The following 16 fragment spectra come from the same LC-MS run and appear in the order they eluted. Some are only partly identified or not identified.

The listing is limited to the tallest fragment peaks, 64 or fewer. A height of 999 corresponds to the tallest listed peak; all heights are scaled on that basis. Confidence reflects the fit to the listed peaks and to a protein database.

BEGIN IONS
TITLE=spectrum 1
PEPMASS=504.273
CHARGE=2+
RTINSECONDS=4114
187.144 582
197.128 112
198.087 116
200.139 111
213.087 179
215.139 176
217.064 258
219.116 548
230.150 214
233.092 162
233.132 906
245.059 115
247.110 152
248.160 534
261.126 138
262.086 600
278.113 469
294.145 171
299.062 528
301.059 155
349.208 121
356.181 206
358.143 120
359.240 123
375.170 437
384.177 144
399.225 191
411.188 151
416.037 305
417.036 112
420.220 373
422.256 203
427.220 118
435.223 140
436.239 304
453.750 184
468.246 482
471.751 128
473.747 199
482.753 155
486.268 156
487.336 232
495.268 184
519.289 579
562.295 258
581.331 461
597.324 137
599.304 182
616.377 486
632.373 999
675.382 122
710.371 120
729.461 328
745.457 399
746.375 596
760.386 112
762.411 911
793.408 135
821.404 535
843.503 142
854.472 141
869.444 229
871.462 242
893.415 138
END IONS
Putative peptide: TIT[-18.0106]EIGYTK
Probability: 85%
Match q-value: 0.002; From protein: S-adenosylmethionine synthase (metK, Q8KEG7); Position in protein: 74-82; Neutral mass: 1006.531 Da; Residues whose order the peaks leave open: T8-K9
Ions assigned:
  187.14 a2
  197.13 b2-H2O
  215.14 b2
  230.15 y2-H2O
  248.16 y2
  399.23 a4
  427.22 b4
  453.75 y8^2
  468.25 y4
  495.27 precursor-H2O^2
  581.33 y5
  597.32 b6
  710.37 y6
  760.39 b7
  793.41 y7

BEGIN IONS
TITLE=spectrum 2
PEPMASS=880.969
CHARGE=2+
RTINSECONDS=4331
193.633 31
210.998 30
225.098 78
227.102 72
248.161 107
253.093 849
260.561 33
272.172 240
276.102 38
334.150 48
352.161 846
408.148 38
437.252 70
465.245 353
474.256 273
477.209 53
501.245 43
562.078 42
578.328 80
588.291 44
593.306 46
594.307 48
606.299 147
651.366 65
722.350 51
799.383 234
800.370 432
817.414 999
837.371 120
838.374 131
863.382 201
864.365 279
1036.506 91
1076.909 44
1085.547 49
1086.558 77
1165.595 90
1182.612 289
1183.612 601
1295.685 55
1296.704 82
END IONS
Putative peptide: DHVIIPPANNVEDAKK isolated at M+1
Probability: 75%
Neutral mass: 1759.923 Da (M+1 peak)
Ions assigned:
  225.10 a2
  253.09 b2
  334.15 b3-H2O
  352.16 b3
  437.25 a4
  465.25 b4
  578.33 b5
  593.31 internal-PPANNV
  594.31 internal-PPANNV M+1
  1085.55 y10
  1086.56 y10 M+1
  1182.61 y11
  1183.61 y11 M+1
  1295.69 y12

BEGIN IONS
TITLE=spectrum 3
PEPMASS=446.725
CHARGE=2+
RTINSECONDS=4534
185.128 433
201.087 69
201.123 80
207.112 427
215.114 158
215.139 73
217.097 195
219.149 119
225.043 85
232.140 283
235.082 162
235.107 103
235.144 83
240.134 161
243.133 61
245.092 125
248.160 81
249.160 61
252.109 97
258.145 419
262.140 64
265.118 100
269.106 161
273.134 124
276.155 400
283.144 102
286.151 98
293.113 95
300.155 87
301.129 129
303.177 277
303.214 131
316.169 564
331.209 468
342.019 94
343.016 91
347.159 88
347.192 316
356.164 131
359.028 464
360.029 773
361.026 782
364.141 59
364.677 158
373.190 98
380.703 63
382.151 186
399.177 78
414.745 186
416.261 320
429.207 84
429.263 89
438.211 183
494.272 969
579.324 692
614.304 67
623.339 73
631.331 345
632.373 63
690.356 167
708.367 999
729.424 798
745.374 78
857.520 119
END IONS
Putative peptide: FNHYVGR
Probability: 98%
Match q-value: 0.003; From protein: SbsA Ig-like domain-containing protein (CT2013, Q8KAY5); Position in protein: 61-67; Neutral mass: 891.435 Da; Residues whose order the peaks leave open: G6-R7
Ions assigned:
  215.11 y2-NH3
  232.14 y2
  245.09 b2-NH3
  316.17 y5^2
  331.21 y3
  364.68 y6-NH3^2
  373.19 y6^2
  382.15 b3-NH3
  399.18 b3
  438.21 precursor-NH3^2
  494.27 y4
  614.30 y5-NH3
  631.33 y5
  745.37 y6

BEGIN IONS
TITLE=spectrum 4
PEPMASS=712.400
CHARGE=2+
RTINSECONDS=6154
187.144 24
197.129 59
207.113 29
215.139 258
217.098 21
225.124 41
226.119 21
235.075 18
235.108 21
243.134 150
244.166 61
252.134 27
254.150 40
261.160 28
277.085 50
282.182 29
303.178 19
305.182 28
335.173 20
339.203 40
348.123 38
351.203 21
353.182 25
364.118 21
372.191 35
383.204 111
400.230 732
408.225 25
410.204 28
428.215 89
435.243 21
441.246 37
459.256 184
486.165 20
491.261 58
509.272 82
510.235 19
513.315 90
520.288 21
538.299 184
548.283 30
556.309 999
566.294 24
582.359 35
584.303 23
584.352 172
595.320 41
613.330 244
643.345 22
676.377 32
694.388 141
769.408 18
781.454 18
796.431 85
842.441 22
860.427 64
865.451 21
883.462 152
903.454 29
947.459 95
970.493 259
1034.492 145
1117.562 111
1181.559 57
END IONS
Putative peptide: not identified
Neutral mass: 1422.785 Da

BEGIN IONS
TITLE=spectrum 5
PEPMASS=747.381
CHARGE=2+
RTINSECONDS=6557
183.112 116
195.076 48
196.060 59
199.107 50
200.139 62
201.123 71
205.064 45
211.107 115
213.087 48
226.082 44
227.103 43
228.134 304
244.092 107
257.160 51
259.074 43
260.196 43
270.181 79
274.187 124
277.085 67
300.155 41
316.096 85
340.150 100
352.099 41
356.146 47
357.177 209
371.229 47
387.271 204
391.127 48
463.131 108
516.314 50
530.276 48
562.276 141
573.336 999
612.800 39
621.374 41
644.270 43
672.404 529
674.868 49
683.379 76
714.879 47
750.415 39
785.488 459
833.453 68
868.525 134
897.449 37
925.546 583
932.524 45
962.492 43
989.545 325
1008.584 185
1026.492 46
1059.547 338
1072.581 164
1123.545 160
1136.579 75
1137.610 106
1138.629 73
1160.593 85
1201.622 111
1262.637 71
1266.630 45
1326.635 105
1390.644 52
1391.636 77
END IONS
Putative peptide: GIVTPEM[+15.9949]EYVAIR
Probability: 65%
Neutral mass: 1492.747 Da
Ions assigned:
  270.18 b3
  371.23 b4
  530.28 y9-CH4SO^2
  562.28 y9^2
  612.80 y10^2
  621.37 y5
  750.42 y6
  833.45 y7-CH4SO
  897.45 y7
  962.49 y8-CH4SO
  1026.49 y8
  1059.55 y9-CH4SO
  1123.55 y9
  1160.59 y10-CH4SO

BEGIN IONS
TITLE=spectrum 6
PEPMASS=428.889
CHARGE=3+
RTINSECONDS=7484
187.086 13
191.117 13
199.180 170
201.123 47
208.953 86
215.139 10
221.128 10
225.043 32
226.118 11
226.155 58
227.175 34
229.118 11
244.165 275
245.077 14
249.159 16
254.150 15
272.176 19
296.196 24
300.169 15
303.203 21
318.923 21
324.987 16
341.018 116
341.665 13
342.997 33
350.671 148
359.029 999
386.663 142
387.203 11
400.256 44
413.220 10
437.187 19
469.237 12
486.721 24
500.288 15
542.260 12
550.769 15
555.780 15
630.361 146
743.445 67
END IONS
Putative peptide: AIYLSADIPGVK plus a calcium ion in place of two protons (+37.947 Da), site not determined
Probability: 40%
Neutral mass: 1283.645 Da
Ions assigned:
  303.20 y3
  400.26 y4
  469.24 y9^2
  542.26 y10-NH3^2
  550.77 y10^2

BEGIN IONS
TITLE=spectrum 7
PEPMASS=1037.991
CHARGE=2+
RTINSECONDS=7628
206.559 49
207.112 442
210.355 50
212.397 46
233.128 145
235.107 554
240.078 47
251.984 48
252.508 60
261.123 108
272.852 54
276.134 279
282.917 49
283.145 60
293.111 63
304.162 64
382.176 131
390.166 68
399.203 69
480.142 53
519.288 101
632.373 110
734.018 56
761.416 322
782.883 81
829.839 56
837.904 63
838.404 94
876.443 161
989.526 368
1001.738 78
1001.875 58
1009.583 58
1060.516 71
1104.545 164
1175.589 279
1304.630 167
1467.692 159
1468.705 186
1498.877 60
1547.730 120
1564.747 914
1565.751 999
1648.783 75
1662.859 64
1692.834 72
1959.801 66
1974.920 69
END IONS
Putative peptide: AYFQPYEADLDELSKER isolated at M+1
Probability: 99%
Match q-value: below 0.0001; From protein: Histidine--tRNA ligase (hisS, Q8KFT6); Position in protein: 183-199; Neutral mass: 2073.967 Da (M+1 peak); Residues whose order the peaks leave open: A1-Y2, S14-K15, E16-R17
Ions assigned:
  207.11 a2
  233.13 internal-PY-CO
  235.11 b2
  261.12 internal-PY
  276.13 internal-FQ
  293.11 internal-YE
  304.16 y2
  382.18 b3
  390.17 internal-PYE
  519.29 y4
  632.37 y5
  761.42 y6
  782.88 y13^2
  837.90 y14-H2O^2
  838.40 y14-H2O^2 M+1
  876.44 y7
  989.53 y8
  1104.55 y9
  1175.59 y10
  1304.63 y11
  1467.69 y12
  1468.71 y12 M+1
  1547.73 y13-NH3
  1564.75 y13
  1565.75 y13 M+1

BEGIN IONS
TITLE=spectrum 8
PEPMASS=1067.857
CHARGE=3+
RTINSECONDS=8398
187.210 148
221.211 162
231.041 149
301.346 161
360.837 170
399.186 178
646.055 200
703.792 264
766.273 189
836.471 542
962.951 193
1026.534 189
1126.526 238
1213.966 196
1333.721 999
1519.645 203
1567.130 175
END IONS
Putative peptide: FADQVYHM[+15.9949]PEDGLYAIPTAEVPVTNLHR isolated at M+2
Probability: 60%
Neutral mass: 3200.549 Da (M+2 peak)
Ions assigned:
  399.19 internal-PTAE
  703.79 b12^2
  836.47 y7
  1333.72 y12
  1519.65 b13

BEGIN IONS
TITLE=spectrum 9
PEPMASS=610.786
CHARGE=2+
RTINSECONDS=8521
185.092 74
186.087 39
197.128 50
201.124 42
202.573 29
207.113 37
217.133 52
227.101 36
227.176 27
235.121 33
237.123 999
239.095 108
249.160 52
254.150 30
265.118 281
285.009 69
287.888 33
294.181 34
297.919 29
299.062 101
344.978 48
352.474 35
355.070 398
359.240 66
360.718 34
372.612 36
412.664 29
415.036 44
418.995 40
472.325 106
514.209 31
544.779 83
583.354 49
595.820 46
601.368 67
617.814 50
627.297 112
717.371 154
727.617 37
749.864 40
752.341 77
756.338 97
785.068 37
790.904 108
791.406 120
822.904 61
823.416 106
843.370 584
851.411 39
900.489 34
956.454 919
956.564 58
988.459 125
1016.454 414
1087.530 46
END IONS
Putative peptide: TYLSELASEVS + a sodium ion in place of a proton (+21.982 Da) (site open)
Probability: 90%
From protein: Transcriptional regulator (CT1571, Q8KC55); Position in protein: 402-412; Neutral mass: 1219.557 Da
Ions assigned:
  201.12 internal-LS
  237.12 a2
  265.12 b2
  514.21 y5
  627.30 y6
  756.34 y7
  843.37 y8
  956.45 y9
  988.46 a9
  1016.45 b9

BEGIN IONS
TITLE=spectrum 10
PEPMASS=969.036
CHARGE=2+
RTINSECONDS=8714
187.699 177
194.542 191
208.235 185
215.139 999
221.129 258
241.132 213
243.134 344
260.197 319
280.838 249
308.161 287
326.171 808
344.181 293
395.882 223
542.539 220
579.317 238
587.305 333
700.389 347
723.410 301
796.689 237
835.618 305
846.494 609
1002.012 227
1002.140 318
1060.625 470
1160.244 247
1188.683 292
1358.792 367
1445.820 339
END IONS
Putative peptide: EITFSGLQTIKESELLK isolated at M+1
Probability: 99%
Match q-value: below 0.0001; From protein: Outer membrane protein assembly factor BamA (CT0266, Q8KFQ6); Position in protein: 61-77; Neutral mass: 1936.057 Da (M+1 peak); Residues whose order the peaks leave open: E1-I2, G6-L7, T9-I10, K11-L15, L16-K17
Ions assigned:
  215.14 a2
  243.13 b2
  260.20 y2
  326.17 b3-H2O
  344.18 b3
  700.39 y6-H2O
  723.41 y13^2
  846.49 y7
  1060.63 y9
  1188.68 y10
  1358.79 y12
  1445.82 y13

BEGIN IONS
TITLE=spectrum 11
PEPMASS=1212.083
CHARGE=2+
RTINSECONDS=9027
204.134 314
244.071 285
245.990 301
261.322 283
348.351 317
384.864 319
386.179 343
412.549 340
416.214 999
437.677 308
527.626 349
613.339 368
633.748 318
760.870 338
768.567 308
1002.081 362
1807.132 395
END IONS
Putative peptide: RNDPYSVYPELDFDVPVPDGK isolated at M+1
Probability: 35%
Neutral mass: 2422.151 Da (M+1 peak)
Ions assigned:
  204.13 y2
  386.18 b3
  416.21 y4

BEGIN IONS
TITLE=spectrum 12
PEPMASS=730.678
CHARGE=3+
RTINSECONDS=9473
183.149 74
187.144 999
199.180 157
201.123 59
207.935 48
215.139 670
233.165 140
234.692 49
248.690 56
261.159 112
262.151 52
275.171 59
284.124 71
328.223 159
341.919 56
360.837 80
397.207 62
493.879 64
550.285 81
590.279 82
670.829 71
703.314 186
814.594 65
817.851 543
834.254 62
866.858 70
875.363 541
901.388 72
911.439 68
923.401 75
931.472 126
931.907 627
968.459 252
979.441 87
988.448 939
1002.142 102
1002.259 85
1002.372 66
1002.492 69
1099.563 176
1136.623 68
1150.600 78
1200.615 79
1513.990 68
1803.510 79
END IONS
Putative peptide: TLLLDGGDTWQGSGTAFWSR and a sodium ion in place of a proton (+21.982 Da), position not fixed by the fragments
Probability: 40%
Neutral mass: 2189.012 Da
Ions assigned:
  187.14 a2
  215.14 b2
  262.15 y2
  328.22 b3
  817.85 y15^2
  866.86 y16-NH3^2
  875.36 y16^2
  911.44 y8
  923.40 y17-NH3^2
  931.91 y17^2
  968.46 y9
  979.44 y18-H2O^2
  988.45 y18^2

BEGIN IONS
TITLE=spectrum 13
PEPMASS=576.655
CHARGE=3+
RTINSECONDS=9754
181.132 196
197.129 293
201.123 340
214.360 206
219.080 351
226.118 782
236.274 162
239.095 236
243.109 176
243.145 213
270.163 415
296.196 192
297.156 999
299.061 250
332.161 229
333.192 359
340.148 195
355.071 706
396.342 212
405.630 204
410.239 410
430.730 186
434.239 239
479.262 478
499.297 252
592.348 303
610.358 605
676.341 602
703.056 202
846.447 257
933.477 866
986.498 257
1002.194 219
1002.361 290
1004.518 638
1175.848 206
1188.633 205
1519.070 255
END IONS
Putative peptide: LSLPQAIASGLNQTWK isolated at M+1
Probability: 99%
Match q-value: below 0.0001; From protein: Zinc metalloprotease (CT0124, Q8KG44); Position in protein: 323-338; Neutral mass: 1726.943 Da (M+1 peak); Residues whose order the peaks leave open: L1-S2, L3-Q5, G10-L11, N12-Q13, W15-K16
Ions assigned:
  201.12 b2
  296.20 b3-H2O
  297.16 internal-PQA
  333.19 y2
  410.24 internal-LPQA
  434.24 y3
  592.35 b6-H2O
  610.36 b6
  676.34 y5
  846.45 y7
  933.48 y8
  986.50 y9-H2O
  1004.52 y9
  1188.63 y11

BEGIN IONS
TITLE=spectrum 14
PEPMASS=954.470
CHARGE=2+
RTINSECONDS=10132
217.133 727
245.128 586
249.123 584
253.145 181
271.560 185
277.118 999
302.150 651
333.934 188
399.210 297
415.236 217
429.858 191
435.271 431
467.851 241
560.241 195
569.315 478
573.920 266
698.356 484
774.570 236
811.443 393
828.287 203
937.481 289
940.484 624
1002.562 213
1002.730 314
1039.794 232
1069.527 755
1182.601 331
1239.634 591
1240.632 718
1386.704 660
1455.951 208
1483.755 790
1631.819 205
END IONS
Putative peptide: FEFPFGIEEIEGIHSR isolated at M+1
Probability: 99%
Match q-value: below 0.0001; From protein: Glycine--tRNA ligase (glyQS, Q8KAB1); Position in protein: 290-305; Neutral mass: 1906.925 Da (M+1 peak); Residues whose order the peaks leave open: F1-E2, G12-I13, H14-R16
Ions assigned:
  217.13 internal-FP-CO
  245.13 internal-FP
  249.12 a2
  277.12 b2
  302.15 internal-PFG
  399.21 y3
  415.24 internal-PFGI
  569.32 y5
  698.36 y6
  811.44 y7
  940.48 y8
  1069.53 y9
  1182.60 y10
  1239.63 y11
  1240.63 y11 M+1
  1386.70 y12
  1483.76 y13

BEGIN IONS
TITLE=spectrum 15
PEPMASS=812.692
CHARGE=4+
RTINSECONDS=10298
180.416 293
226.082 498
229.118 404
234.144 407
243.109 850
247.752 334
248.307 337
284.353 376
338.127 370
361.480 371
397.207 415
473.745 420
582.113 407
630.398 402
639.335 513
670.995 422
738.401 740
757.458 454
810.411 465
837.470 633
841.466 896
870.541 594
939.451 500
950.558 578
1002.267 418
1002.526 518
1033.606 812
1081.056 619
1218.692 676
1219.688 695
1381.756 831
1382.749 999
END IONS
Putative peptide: KAVFLAIPEREAVQEPFNEQLVVELYSK isolated at M+1
Probability: 90%
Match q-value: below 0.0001; From protein: Small ribosomal subunit protein uS4 (rpsD, P59129); Position in protein: 176-203; Neutral mass: 3246.739 Da (M+1 peak); Residues whose order the peaks leave open: K1-A6, I7-E15, P16-Q20, E24-L25, S27-K28
Ions assigned:
  234.14 y2
  397.21 y3
  630.40 b6
  639.34 y5
  738.40 y6
  837.47 y7
  841.47 b15^2
  950.56 y8

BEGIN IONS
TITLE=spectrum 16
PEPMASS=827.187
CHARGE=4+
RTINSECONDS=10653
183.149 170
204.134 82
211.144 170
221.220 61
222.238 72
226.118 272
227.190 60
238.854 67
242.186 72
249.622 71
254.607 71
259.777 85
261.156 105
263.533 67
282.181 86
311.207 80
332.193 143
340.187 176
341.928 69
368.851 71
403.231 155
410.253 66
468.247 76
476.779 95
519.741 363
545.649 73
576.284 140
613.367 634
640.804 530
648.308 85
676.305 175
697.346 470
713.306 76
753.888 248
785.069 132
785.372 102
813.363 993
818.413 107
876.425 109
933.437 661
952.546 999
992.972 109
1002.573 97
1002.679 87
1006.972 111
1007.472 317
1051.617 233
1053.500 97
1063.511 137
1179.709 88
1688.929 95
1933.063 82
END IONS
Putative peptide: FNREEHPQIELIEDDFLKVPLEPLAAGGK isolated at M+1
Probability: 99%
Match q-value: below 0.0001; From protein: Ribosomal RNA small subunit methyltransferase A (rsmA, Q8KE87); Position in protein: 76-104; Neutral mass: 3304.719 Da (M+1 peak); Residues whose order the peaks leave open: F1-E5, P7-Q8, P20-E22, P23-L24, G28-K29
Ions assigned:
  183.15 internal-PL-CO
  204.13 y2
  211.14 internal-PL
  226.12 internal-PQ
  242.19 internal-LK
  261.16 y3
  282.18 internal-PLA
  332.19 y4
  340.19 internal-PLE
  403.23 y5
  468.25 internal-PQIE
  476.78 y10^2
  519.74 b8^2
  576.28 b9^2
  613.37 y7
  640.80 b10^2
  648.31 a5
  676.31 b5
  697.35 b11^2
  753.89 b12^2
  785.07 b19^3
  785.37 a6
  813.36 b6
  818.41 b13^2
  933.44 b15^2
  952.55 y10
  1006.97 b16^2
  1007.47 b16^2 M+1
  1051.62 y11
  1063.51 b17^2
  1179.71 y12

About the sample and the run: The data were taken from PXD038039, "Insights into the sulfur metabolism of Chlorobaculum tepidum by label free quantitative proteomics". Species sampled: Chlorobaculum tepidum TLS. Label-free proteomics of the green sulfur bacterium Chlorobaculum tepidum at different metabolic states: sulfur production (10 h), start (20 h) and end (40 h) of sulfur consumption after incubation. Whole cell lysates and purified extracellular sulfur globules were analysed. Experimental condition: material: whole cell lysate; time: 40 hours post incubation. Enzyme: trypsin. Which fragmentation method? HCD.